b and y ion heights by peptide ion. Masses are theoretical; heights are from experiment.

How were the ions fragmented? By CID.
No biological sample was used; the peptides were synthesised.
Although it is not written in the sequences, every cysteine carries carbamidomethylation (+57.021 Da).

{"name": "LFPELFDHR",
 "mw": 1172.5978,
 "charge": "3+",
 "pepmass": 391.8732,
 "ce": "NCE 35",
 "mz": [156.593,175.119,214.106,261.160,287.640,312.178,344.182,358.213,408.704,427.205,457.230,487.255,530.764,574.273,600.339,687.357,747.408,816.400,862.435],
 "abundance": [1,1,1,14,1,2,1,1,1,1,100,1,1,1,1,1,1,1,1],
 "assignment": ["y2^2","y1","y3^2","b2","y4^2","y2","y5^2","b3","y6^2","y3","y7^2","b4","y8^2","y4","b5","y5","b6","y6","b7"]}

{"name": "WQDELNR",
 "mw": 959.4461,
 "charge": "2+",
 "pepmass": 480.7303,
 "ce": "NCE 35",
 "mz": [175.119,266.148,289.162,315.145,387.691,402.246,430.172,531.289,559.215,646.315,672.299,774.374,786.342],
 "abundance": [2,1,7,27,1,9,3,9,2,100,1,10,1],
 "assignment": ["y1","y4^2","y2","b2","y6^2","y3","b3","y4","b4","y5","b5","y6","b6"]}

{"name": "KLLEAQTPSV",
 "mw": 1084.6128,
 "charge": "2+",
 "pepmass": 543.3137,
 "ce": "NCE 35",
 "mz": [205.118,242.186,278.179,302.171,342.208,355.270,392.732,403.219,441.258,484.313,484.774,531.277,555.350,602.314,683.409,731.357,784.456,844.441,881.509,957.525,968.541],
 "abundance": [4,2,1,60,1,7,1,39,3,32,32,7,12,12,45,9,100,4,1,1,8],
 "assignment": ["y2","b2","b5^2","y3","b6^2","b3","b7^2","y4","b8^2","b4","b9^2","y5","b5","y6","b6","y7","b7","y8","b8","y9","b9"]}

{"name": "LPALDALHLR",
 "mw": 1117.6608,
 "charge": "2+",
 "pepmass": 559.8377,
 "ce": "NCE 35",
 "mz": [175.119,211.144,282.181,288.203,305.195,362.709,395.265,416.240,419.251,425.262,454.769,472.782,503.296,510.292,538.346,581.329,609.383,694.413,724.410,831.472,837.494,908.531,944.556,1005.584],
 "abundance": [2,4,10,5,1,1,4,1,4,11,11,1,100,8,8,3,13,3,26,5,12,20,4,3],
 "assignment": ["y1","b2","b3","y2","y5^2","y6^2","b4","b8^2","y7^2","y3","y8^2","b9^2","y9^2","b5","y4","b6","y5","b7","y6","b8","y7","y8","b9","y9"]}

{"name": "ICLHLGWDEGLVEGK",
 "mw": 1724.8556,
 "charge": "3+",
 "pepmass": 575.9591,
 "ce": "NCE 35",
 "mz": [167.092,204.134,262.636,273.168,274.122,301.679,319.178,333.177,347.689,366.200,387.206,423.714,432.245,440.729,498.242,516.753,524.265,545.264,545.329,562.763,591.274,601.806,602.351,637.349,647.816,670.336,694.370,697.350,726.878,731.393,761.872,790.382,806.893,846.420,880.450,995.477,1032.500,1089.521,1124.519,1181.541,1202.605,1294.625,1339.664,1393.693],
 "abundance": [1,9,1,1,13,1,2,11,2,1,2,3,30,10,48,6,13,14,14,28,13,7,62,6,13,12,8,8,100,28,14,1,84,23,10,7,3,7,2,4,4,1,1,1],
 "assignment": ["y3^2","y2","b4^2","y5^2","b2","y6^2","b5^2","y3","b6^2","y7^2","b3","y8^2","y4","b7^2","b8^2","y9^2","b4","y10^2","y5","b9^2","b10^2","y11^2","y6","b5","b11^2","y12^2","b6","b12^2","y13^2","y7","b13^2","b14^2","y14^2","y8","b7","b8","y9","y10","b9","b10","y11","b11","y12","b12"]}

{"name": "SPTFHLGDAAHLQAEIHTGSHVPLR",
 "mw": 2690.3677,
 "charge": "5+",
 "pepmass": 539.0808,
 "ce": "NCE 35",
 "mz": [175.119,185.092,193.132,207.799,236.810,242.666,285.637,286.140,288.203,289.500,311.195,335.186,342.179,354.711,372.881,383.222,385.256,416.544,428.203,433.208,433.746,439.574,482.260,482.909,484.324,502.275,525.923,558.817,563.618,565.641,570.267,589.320,609.304,612.999,621.383,623.339,642.987,651.341,658.857,661.994,670.349,683.351,688.341,691.005,708.043,722.886,723.860,736.691,740.373,765.437,779.428,788.381,802.752,836.435,844.923,847.958,855.400,866.484,868.786,913.453,926.437,976.508,992.487,997.474,1003.543,1005.019,1061.561,1104.533,1116.627,1134.533,1254.149],
 "abundance": [6,14,5,1,1,6,6,1,4,1,5,4,3,2,23,6,85,6,7,4,16,6,17,16,11,30,7,11,2,58,12,5,6,15,6,100,17,12,8,12,68,4,8,6,26,12,11,73,2,6,10,21,4,4,5,2,6,6,1,2,2,1,1,2,1,1,1,1,1,1,1],
 "assignment": ["y1","b2","y3^2","y5^3","y6^3","y4^2","b5^2","b3","y2","y8^3","y5^2","y9^3","b6^2","y6^2","y10^3","y7^2","y3","b12^3","b8^2","b4","y8^2","y12^3","y13^3","b14^3","y4","y9^2","b15^3","y10^2","b16^3","y15^3","b5","y16^3","b17^3","y17^3","y5","y11^2","b18^3","y18^3","y12^2","b19^3","y19^3","b6","b13^2","b20^3","y20^3","y13^2","b14^2","b21^3","b7","y7","y14^2","b15^2","y22^3","y23^3","b16^2","y15^2","b8","y8","y24^3","b17^2","b9","y18^2","b19^2","b10","y9","y19^2","y20^2","b21^2","y10","b11","y23^2"]}

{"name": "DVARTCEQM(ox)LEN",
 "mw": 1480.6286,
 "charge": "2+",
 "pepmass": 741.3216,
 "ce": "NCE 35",
 "mz": [215.103,262.103,286.140,352.163,375.187,442.241,522.223,543.289,554.232,610.774,634.274,650.281,675.295,683.808,703.319,779.324,832.362,960.420,1040.402,1107.456,1196.503,1220.540,1267.541,1349.582],
 "abundance": [1,2,1,1,2,5,4,2,8,15,7,4,100,31,18,2,10,8,3,9,1,8,1,1],
 "assignment": ["b2","y2","b3","b6^2","y3","b4","y4","b5","b9^2","b10^2","y10^2","y5","b11^2","y11^2","b6","y6","b7","b8","y8","b9","y9","b10","y10","b11"]}

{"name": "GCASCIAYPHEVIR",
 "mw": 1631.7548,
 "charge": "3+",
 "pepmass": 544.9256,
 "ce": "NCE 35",
 "mz": [175.119,218.059,288.203,289.096,327.190,375.716,376.129,387.271,457.248,492.767,516.314,536.159,549.309,559.231,629.324,649.243,653.373,672.840,673.287,708.359,720.280,729.829,750.426,788.374,883.344,913.489,984.526,1097.610,1257.641],
 "abundance": [1,8,1,5,12,8,8,1,58,5,2,4,1,1,9,2,1,53,53,100,17,1,5,1,1,2,1,1,1],
 "assignment": ["y1","b2","y2","b3","y5^2","y6^2","b4","y3","y7^2","y8^2","y4","b5","y9^2","b10^2","y10^2","b6","y5","y11^2","b12^2","y12^2","b7","b13^2","y6","y13^2","b8","y7","y8","y9","y10"]}

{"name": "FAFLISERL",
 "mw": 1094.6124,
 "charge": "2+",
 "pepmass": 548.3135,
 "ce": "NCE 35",
 "mz": [219.113,288.203,309.184,365.727,366.181,417.246,439.261,474.779,479.265,482.766,504.278,592.349,617.362,679.381,730.446,808.424,877.514,948.551,964.525],
 "abundance": [15,4,1,1,30,29,19,2,46,60,100,48,79,7,30,1,43,2,5],
 "assignment": ["b2","y2","y5^2","y6^2","b3","y3","y7^2","y8^2","b4","b8^2","y4","b5","y5","b6","y6","b7","y7","y8","b8"]}

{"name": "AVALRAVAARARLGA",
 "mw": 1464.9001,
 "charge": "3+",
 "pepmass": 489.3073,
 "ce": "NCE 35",
 "mz": [147.076,171.113,242.150,244.153,256.171,260.160,291.690,322.204,341.224,355.234,357.722,393.241,412.261,416.262,442.775,478.293,511.335,525.830,556.344,582.372,603.881,612.886,643.400,648.405,660.423,681.441,688.933,714.437,752.478,785.474,823.515,884.542,955.580,979.616,1050.653],
 "abundance": [4,45,22,1,1,7,8,7,13,3,14,17,18,21,29,100,31,7,11,66,8,15,3,71,4,32,11,2,13,1,9,1,1,1,1],
 "assignment": ["y2","b2","b3","y5^2","b5^2","y3","b6^2","y6^2","b7^2","b4","y7^2","y8^2","b9^2","y4","y9^2","y10^2","b5","b11^2","y11^2","b6","b12^2","y12^2","y6","y13^2","b13^2","b7","b14^2","y7","b8","y8","b9","y9","y10","b10","b11"]}

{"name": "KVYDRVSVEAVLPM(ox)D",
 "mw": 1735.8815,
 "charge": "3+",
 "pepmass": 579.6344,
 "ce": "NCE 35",
 "mz": [196.121,228.171,281.080,378.133,381.219,391.234,474.269,491.217,506.261,538.790,574.309,590.285,616.321,623.843,661.323,662.362,673.835,680.385,728.912,755.366,761.430,790.365,802.429,804.901,848.462,889.434,947.531,976.466,1075.534,1076.573,1147.611,1231.635,1246.679,1359.763],
 "abundance": [1,1,2,28,1,1,1,4,1,1,1,1,1,9,1,1,1,100,3,1,1,1,7,1,1,1,1,1,1,1,1,1,1,1],
 "assignment": ["b3^2","b2","y2","y3","b6^2","b3","b8^2","y4","b4","b9^2","b10^2","y5","y11^2","b11^2","y6","b5","y12^2","b12^2","b13^2","y13^2","b6","y7","b14^2","y14^2","b7","y8","b8","y9","y10","b9","b10","y11","b11","b12"]}

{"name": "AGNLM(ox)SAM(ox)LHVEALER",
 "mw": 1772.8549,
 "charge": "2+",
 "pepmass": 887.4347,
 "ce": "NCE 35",
 "mz": [304.162,356.193,417.246,488.283,503.228,557.290,579.276,590.260,617.325,636.324,661.297,679.316,709.842,716.394,766.384,808.333,823.405,851.916,853.453,921.417,966.537,1058.476,1113.572,1157.544,1184.609,1271.641,1286.587,1357.624,1418.677,1470.708,1531.761,1599.750],
 "abundance": [5,3,10,22,7,5,3,7,36,4,6,2,13,31,26,6,100,8,51,8,25,14,18,18,16,26,15,9,7,11,7,17],
 "assignment": ["y2","b4","y3","y4","b5","y9^2","b11^2","b6","y5","y11^2","b7","b13^2","y12^2","y6","y13^2","b8","y14^2","y15^2","y7","b9","y8","b10","y9","b11","y10","y11","b12","b13","y12","b14","y13","b15"]}

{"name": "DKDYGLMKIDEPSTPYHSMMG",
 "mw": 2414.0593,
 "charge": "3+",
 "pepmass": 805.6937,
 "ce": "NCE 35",
 "mz": [244.129,290.124,338.120,359.156,363.141,412.186,425.152,462.191,476.234,522.219,532.776,554.234,562.211,579.241,590.289,618.755,654.811,676.268,692.325,703.337,725.275,732.810,746.853,796.858,797.377,822.327,823.365,845.903,862.378,918.920,923.375,927.435,947.431,951.460,995.964,1010.407,1028.963,1039.480,1064.544,1086.476,1105.001,1107.460,1150.523,1170.521,1179.571,1236.502,1308.614,1351.529,1405.667,1464.613,1492.699,1592.708,1593.746],
 "abundance": [7,1,4,12,2,2,5,2,2,11,7,33,19,8,43,7,37,11,31,24,30,18,10,50,16,44,27,3,10,10,18,15,58,16,23,11,70,27,6,100,56,68,2,3,10,17,29,9,2,4,1,1,1],
 "assignment": ["b2","b5^2","y3","b3","y6^2","b7^2","y4","y8^2","b8^2","b4","b9^2","y10^2","y5","b5","b10^2","y11^2","b11^2","y12^2","b6","b12^2","y6","y13^2","b13^2","y14^2","b14^2","y7","b7","b15^2","y15^2","y16^2","y8","b16^2","y17^2","b8","b17^2","y9","y18^2","b18^2","b9","y19^2","b19^2","y10","y20^2","b20^2","b10","y11","b11","y12","b12","y13","b13","y14","b14"]}

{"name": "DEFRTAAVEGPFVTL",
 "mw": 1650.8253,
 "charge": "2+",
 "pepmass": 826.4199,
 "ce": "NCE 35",
 "mz": [233.150,245.077,332.218,392.145,396.188,479.286,510.243,538.754,548.246,576.339,587.280,633.361,649.294,660.815,704.385,710.349,720.331,760.873,762.403,768.906,791.368,861.472,890.437,932.509,1003.546,1019.479,1076.501,1104.594,1173.553,1260.695,1320.622,1407.763,1419.690,1520.738],
 "abundance": [1,1,2,1,2,2,1,2,7,9,4,33,6,18,25,75,15,100,94,13,36,17,86,10,5,54,15,4,3,1,6,2,14,1],
 "assignment": ["y2","b2","y3","b3","b7^2","y4","b9^2","b10^2","b4","y5","b11^2","y6","b5","b12^2","y13^2","b13^2","b6","b14^2","y7","y14^2","b7","y8","b8","y9","y10","b9","b10","y11","b11","y12","b12","y13","b13","b14"]}